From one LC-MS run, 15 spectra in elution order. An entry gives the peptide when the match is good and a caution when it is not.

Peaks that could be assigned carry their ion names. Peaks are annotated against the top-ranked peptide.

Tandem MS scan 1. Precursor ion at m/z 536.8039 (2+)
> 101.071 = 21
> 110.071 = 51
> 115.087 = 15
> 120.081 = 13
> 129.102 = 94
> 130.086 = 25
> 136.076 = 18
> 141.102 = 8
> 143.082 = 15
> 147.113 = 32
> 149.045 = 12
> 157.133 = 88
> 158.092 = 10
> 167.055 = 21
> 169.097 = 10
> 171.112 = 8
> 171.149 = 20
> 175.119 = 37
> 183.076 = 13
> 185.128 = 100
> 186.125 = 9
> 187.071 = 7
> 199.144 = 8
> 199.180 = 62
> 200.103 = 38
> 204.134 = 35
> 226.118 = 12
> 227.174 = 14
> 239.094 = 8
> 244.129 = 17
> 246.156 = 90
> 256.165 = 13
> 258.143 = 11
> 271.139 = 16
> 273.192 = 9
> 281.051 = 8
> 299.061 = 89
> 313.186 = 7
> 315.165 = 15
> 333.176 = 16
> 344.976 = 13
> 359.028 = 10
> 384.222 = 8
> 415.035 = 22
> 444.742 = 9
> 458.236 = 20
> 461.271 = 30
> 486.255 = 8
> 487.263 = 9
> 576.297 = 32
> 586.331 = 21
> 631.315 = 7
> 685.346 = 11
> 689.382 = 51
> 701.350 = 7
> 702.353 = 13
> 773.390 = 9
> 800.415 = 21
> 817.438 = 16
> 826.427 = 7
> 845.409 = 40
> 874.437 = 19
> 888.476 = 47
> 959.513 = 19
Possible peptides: not identified

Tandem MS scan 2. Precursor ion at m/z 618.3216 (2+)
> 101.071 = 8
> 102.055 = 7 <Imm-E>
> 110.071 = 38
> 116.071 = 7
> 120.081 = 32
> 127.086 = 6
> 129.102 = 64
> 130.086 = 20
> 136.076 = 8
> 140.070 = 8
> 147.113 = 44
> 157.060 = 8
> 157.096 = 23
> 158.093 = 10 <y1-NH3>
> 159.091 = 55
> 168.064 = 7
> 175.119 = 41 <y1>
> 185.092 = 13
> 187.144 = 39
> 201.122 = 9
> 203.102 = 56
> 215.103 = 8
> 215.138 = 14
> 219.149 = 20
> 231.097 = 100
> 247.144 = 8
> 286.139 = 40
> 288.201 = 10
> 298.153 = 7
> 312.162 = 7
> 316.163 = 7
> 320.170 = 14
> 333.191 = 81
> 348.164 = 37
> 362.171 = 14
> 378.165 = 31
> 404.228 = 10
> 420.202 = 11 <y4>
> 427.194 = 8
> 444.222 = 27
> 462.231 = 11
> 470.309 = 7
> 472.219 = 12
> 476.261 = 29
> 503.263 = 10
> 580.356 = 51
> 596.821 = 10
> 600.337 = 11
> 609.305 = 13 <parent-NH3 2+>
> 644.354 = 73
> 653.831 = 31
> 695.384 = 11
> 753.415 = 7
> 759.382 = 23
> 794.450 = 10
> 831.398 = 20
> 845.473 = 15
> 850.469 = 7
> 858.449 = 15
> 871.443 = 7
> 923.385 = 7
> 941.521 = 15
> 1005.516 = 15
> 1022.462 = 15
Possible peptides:
#1 RLSSLEEGGMR selected as M+1 (35%)

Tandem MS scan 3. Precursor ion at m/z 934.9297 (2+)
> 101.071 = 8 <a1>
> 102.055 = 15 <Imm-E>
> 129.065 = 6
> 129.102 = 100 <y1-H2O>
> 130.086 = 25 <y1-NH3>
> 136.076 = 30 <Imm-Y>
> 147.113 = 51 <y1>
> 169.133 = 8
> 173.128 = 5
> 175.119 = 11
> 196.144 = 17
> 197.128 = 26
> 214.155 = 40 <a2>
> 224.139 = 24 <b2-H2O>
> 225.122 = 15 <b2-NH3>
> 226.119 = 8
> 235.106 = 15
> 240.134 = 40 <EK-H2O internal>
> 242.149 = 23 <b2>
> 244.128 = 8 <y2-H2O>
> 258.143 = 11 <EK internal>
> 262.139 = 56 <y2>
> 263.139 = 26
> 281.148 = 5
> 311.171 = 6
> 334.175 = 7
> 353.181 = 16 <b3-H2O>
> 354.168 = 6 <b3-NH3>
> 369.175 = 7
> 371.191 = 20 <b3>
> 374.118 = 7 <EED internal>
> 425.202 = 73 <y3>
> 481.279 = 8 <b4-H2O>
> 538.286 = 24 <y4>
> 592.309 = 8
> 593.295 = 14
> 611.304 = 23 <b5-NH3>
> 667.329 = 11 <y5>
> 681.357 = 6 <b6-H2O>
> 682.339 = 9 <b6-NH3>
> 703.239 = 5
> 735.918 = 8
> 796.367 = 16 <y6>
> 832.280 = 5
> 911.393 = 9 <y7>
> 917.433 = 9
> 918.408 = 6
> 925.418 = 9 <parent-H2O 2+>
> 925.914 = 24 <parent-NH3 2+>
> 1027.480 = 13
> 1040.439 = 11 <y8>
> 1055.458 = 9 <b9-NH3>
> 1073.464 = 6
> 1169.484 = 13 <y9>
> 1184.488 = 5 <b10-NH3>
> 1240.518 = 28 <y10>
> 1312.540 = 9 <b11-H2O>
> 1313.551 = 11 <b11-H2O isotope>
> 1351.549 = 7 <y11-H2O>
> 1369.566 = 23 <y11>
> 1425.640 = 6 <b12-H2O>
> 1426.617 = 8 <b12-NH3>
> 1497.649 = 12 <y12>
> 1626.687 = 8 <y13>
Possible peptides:
#1 QLEKEAEEDEEIYDK selected as M+1 (99%)
Chemical formula: C79H122N18O34 | Explained intensity: 79% | Order not fixed by the main ion series: Q1-L2

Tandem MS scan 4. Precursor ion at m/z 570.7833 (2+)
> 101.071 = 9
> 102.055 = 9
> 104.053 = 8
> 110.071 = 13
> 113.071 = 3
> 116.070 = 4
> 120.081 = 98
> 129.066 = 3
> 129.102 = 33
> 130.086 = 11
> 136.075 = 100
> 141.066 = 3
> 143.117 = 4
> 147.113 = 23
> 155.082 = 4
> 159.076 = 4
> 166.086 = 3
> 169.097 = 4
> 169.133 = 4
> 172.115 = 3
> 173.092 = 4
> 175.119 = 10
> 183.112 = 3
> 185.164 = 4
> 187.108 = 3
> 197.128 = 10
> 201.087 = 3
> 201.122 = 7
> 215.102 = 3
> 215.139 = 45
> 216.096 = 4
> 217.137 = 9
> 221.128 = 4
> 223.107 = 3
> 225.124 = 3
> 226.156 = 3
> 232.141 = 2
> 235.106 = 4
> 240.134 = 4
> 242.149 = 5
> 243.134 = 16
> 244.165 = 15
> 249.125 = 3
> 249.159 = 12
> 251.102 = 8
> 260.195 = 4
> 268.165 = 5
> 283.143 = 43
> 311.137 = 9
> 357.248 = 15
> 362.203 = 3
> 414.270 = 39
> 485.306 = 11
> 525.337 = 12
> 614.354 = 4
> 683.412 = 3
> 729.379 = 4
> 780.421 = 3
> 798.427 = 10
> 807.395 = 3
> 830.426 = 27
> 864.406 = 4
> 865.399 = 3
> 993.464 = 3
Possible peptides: not identified

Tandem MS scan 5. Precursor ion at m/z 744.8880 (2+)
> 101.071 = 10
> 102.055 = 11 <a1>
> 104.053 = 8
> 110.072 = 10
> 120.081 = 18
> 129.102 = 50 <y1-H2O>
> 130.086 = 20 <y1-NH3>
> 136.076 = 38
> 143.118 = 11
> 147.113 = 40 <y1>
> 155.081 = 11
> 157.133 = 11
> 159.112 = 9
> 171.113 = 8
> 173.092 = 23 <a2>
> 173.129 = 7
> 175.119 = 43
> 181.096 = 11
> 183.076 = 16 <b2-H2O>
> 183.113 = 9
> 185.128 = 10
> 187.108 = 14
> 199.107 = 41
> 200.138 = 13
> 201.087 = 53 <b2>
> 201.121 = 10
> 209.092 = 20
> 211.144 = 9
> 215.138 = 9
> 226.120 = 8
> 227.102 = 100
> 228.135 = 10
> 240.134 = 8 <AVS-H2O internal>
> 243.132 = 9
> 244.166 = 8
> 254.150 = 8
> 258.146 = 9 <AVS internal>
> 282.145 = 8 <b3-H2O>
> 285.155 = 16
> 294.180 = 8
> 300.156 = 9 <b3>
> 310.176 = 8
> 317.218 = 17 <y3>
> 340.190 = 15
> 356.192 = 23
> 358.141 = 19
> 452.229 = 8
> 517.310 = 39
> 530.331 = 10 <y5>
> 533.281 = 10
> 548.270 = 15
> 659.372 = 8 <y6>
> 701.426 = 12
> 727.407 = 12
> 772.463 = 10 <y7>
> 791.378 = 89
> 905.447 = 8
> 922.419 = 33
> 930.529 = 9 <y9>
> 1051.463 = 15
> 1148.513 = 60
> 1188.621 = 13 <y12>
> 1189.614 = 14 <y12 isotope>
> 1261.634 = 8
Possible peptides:
#1 EAVSGNGTLENVGIK selected as M+1 (95%)
Chemical formula: C62H106N18O24 | Explained intensity: 27% | Order not fixed by the main ion series: E1-A2, S4-N6, G7-T8, N11-V12, G13-I14

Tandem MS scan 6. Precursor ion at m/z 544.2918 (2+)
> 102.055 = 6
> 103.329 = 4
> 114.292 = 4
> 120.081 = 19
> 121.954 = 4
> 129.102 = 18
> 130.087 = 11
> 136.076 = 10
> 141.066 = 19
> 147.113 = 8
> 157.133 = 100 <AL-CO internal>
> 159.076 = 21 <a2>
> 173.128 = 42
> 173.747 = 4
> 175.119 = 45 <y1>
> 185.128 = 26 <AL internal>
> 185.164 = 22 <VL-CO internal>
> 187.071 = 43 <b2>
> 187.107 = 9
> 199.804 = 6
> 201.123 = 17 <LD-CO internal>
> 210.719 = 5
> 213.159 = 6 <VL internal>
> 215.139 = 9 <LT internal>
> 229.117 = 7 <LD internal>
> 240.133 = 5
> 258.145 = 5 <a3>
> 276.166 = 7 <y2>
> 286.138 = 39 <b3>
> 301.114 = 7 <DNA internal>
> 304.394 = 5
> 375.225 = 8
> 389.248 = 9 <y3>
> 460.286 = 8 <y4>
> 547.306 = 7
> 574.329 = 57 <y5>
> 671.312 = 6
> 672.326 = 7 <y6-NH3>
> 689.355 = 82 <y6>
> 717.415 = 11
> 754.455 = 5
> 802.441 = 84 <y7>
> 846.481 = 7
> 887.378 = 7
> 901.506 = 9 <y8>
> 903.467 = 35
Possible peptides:
#1 ADVLDNALTR (99%)
Chemical formula: C45H78N14O17 | Error: +1.9 ppm | Explained intensity: 70% | Order not fixed by the main ion series: A1-D2

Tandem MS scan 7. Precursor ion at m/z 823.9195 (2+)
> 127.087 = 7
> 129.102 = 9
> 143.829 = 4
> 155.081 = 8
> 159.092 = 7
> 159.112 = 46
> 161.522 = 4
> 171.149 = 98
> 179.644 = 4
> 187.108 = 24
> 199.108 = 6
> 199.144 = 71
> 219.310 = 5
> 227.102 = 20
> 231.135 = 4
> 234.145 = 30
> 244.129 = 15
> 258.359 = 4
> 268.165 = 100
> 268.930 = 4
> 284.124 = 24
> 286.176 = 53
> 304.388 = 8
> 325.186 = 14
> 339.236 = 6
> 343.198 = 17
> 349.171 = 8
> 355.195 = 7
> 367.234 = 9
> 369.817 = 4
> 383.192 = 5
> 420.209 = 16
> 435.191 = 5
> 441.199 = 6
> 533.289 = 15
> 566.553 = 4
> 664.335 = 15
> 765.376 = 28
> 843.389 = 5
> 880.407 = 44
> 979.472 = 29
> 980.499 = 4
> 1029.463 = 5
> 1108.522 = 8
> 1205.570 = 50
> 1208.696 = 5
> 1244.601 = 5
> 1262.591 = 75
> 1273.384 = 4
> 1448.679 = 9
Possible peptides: no peptide assigned

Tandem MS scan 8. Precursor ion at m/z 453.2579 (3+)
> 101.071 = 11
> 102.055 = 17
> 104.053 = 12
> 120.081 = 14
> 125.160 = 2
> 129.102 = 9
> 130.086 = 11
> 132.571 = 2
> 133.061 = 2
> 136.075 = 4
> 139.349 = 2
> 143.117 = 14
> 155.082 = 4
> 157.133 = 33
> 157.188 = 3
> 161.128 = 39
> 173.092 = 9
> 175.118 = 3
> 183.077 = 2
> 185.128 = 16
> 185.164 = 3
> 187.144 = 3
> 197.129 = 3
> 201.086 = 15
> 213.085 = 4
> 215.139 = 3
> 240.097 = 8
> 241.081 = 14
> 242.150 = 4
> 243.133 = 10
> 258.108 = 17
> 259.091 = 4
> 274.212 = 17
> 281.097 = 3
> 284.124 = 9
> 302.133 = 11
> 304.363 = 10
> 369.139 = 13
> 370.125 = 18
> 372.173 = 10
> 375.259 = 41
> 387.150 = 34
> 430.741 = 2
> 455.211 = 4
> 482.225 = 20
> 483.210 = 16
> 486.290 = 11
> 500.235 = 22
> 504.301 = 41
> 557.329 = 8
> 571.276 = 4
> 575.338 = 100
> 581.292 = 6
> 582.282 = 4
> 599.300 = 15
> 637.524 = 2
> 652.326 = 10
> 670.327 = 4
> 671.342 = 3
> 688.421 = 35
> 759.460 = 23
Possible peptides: not identified

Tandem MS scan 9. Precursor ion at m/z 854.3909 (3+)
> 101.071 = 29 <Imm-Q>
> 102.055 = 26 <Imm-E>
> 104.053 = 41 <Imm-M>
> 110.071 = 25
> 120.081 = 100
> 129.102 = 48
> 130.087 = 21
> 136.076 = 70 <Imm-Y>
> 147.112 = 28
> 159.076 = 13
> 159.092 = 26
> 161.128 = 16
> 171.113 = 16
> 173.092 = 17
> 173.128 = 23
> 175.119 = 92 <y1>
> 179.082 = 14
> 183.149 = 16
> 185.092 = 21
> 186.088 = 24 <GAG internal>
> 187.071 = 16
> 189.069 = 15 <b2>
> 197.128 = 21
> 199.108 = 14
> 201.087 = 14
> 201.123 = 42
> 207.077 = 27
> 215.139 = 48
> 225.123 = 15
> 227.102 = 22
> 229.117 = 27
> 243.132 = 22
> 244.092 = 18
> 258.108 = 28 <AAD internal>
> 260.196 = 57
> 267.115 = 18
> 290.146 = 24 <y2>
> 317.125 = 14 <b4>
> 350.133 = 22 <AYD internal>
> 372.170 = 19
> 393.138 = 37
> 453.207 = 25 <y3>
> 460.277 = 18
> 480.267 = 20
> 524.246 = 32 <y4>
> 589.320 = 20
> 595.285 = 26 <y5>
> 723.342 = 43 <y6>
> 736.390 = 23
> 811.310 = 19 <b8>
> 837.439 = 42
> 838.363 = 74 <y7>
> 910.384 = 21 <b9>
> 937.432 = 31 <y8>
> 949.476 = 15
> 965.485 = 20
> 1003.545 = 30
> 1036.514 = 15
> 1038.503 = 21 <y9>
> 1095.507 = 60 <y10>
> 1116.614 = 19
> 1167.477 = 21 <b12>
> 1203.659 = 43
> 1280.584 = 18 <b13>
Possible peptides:
#1 MGAGMAEYVAADLGQGTVDQAAYDR selected as M+1 (99%)
Chemical formula: C107H166N30O39S2 | Explained intensity: 42% | Protein: isopentenyl-diphosphate Delta-isomerase (PCOR1329_LOCUS38238, A0ABN9TE63) | Order not fixed by the main ion series: M1-G2, A3-G4, M5-Y8, A10-D12, G14-Q15

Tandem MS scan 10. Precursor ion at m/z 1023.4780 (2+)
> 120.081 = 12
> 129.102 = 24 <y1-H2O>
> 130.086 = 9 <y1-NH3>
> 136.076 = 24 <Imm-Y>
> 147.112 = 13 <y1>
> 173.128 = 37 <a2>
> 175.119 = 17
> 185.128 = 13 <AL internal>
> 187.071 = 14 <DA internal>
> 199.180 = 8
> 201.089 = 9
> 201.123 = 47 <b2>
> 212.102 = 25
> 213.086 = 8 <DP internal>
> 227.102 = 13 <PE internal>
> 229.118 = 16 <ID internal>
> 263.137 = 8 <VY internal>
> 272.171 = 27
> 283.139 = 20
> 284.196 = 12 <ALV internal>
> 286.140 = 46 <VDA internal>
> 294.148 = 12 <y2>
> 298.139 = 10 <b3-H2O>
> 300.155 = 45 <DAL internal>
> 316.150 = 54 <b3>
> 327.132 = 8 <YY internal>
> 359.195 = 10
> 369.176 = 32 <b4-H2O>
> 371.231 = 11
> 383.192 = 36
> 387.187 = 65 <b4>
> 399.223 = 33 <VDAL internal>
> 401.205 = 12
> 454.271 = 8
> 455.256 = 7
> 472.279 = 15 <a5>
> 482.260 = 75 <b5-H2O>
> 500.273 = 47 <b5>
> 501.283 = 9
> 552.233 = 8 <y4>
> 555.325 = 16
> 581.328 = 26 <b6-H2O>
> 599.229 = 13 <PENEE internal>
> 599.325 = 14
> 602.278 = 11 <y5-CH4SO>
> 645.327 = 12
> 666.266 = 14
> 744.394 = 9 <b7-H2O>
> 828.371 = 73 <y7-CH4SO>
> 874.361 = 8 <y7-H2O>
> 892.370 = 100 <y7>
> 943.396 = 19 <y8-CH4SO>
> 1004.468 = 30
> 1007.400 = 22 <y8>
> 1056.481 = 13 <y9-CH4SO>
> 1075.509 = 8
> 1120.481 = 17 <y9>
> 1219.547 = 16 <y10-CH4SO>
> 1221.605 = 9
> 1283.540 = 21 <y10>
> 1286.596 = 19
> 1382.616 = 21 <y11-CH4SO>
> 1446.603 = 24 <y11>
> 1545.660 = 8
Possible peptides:
#1 TVDALVYYIDPENEEM(ox)K selected as M+1 (99%)
Chemical formula: C90H137N19O33S | Explained intensity: 76% | Order not fixed by the main ion series: T1-V2, P11-N13

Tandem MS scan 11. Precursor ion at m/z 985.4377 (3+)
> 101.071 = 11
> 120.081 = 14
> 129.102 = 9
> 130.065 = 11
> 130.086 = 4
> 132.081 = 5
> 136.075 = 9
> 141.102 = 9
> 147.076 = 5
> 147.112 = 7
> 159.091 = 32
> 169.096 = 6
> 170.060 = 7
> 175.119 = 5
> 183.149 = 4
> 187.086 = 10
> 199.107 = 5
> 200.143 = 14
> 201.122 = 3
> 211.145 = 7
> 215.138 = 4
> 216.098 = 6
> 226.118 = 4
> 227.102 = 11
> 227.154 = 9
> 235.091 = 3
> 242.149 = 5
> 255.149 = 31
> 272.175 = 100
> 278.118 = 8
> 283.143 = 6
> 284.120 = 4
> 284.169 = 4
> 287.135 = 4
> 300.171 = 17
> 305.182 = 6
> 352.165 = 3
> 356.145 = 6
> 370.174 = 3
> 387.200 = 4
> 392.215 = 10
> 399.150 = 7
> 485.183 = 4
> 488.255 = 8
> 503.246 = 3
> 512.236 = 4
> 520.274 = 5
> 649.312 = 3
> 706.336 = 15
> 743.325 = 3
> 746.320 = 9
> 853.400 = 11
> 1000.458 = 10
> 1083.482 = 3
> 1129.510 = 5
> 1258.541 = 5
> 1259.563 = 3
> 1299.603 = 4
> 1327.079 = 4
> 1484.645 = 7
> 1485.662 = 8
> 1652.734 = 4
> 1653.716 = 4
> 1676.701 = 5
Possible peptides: unassigned

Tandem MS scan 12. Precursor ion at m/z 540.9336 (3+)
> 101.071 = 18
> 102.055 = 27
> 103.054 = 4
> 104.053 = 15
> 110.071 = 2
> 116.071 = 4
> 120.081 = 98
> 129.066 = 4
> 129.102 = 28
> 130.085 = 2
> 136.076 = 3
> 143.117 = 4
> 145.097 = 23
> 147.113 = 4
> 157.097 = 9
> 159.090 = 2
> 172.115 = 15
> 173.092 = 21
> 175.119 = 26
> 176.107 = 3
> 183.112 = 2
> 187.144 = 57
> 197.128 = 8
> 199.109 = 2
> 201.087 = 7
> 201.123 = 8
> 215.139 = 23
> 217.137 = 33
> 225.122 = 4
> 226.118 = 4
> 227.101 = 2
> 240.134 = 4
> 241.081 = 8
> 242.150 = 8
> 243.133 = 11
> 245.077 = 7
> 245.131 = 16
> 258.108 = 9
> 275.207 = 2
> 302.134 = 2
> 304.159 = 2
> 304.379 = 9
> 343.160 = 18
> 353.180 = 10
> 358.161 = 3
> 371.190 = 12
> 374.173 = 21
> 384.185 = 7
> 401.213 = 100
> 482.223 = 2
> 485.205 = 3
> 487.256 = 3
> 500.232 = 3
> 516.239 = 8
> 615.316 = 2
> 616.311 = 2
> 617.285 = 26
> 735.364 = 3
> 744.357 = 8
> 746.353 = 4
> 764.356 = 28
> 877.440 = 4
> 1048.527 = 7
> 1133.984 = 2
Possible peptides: none found

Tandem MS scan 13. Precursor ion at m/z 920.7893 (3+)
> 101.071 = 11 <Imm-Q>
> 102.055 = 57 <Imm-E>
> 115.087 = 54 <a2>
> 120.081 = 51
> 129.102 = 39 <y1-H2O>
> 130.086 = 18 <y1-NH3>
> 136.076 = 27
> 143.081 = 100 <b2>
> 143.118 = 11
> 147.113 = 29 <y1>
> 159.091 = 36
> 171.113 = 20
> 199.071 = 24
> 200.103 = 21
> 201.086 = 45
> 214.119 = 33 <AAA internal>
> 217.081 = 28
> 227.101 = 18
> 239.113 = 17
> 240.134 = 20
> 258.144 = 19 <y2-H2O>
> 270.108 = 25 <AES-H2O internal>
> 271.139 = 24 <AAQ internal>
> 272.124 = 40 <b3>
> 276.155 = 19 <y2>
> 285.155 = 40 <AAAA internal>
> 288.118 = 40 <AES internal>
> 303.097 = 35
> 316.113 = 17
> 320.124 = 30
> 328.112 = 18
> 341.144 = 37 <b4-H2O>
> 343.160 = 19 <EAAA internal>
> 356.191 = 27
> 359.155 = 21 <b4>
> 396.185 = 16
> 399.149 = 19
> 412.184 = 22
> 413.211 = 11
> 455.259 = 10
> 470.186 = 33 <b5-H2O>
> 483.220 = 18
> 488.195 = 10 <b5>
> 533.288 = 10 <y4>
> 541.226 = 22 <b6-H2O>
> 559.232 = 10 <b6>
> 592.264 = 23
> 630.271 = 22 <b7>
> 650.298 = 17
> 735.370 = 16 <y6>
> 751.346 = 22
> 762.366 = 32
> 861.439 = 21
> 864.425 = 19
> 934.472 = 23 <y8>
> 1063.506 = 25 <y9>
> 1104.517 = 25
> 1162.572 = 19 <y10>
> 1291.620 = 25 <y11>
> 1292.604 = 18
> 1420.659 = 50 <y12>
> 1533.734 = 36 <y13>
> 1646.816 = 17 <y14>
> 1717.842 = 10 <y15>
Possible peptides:
#1 AAESEAAAAAAQALIEEVEAQAMKEEK selected as M+1 (99%)
Chemical formula: C115H191N31O45S | Explained intensity: 57% | Protein: USP domain-containing protein (PCOR1329_LOCUS63775, A0ABN9W7W4) | Order not fixed by the main ion series: A8-Q12, A20-Q21, A22-M23, K24-E25

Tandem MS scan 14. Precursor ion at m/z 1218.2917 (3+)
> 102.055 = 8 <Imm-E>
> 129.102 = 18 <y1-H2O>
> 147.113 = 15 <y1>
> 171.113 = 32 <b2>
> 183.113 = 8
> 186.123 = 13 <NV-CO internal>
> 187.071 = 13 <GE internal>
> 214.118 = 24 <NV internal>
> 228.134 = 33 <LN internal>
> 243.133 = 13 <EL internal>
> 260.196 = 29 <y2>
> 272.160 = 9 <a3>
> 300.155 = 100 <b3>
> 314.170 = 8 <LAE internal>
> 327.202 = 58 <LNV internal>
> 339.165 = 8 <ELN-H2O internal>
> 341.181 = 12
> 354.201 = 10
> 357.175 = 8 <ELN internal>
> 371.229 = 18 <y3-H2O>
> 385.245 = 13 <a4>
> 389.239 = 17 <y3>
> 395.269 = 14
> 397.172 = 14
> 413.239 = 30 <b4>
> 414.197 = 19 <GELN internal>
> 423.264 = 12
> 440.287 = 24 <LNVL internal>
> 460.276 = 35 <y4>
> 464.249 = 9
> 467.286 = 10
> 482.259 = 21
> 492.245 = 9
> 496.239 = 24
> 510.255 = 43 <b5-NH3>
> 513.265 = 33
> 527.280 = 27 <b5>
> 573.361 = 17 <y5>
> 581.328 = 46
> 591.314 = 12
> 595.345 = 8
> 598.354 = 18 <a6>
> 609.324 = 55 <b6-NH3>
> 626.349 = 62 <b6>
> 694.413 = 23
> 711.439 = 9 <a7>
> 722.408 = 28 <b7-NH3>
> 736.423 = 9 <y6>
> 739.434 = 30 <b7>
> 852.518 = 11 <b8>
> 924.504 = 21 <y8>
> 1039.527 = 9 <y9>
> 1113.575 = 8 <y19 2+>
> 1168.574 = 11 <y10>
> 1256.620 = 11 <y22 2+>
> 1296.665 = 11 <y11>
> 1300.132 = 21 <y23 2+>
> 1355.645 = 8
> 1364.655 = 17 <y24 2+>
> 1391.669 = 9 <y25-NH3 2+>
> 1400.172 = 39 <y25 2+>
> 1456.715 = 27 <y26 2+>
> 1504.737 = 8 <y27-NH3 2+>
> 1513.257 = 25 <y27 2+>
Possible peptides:
#1 LGELNVLLAESGNDLDETKETLKEDTSYLAELK selected as M+2 (99%)
Chemical formula: C158H260N38O60 | Explained intensity: 80% | Protein: Uncharacterized protein (PCOR1329_LOCUS42600, A0ABN9TV18) | Order not fixed by the main ion series: L1-G2, G12-D14, L15-L22, T26-S27

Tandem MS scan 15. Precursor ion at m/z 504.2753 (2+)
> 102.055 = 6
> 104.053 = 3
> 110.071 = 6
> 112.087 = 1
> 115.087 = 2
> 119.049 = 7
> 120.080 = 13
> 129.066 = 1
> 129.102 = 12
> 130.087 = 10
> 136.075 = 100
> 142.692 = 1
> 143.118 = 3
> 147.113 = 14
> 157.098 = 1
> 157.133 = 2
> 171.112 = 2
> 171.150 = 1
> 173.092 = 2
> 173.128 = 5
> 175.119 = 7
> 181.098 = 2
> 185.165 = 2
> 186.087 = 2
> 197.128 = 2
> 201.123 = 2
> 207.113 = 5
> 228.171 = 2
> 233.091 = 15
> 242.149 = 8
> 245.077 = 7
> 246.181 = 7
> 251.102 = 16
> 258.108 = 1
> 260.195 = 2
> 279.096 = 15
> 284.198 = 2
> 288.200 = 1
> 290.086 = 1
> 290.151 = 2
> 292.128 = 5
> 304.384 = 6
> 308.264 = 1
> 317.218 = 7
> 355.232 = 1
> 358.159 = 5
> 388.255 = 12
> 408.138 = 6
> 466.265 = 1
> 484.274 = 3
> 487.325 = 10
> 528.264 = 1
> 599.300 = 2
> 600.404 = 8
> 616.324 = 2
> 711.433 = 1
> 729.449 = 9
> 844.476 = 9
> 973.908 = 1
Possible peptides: none found

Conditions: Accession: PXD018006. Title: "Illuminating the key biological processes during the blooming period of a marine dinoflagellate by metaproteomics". The biological material was derived from Prorocentrum donghaiense. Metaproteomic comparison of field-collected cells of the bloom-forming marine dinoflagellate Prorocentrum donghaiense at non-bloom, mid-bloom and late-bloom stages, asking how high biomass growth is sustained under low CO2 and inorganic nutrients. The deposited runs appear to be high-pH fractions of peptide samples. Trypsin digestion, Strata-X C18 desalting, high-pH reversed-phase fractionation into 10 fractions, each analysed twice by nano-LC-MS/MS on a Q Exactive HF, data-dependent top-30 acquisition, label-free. Sample conditions: material: cells (field phytoplankton); setting: coastal sea, dinoflagellate bloom area; extract: tryptic peptides, high-pH reversed-phase fraction. Cleavage enzyme: trypsin. Spectra were acquired by HCD fragmentation; the instrument was Q Exactive HF.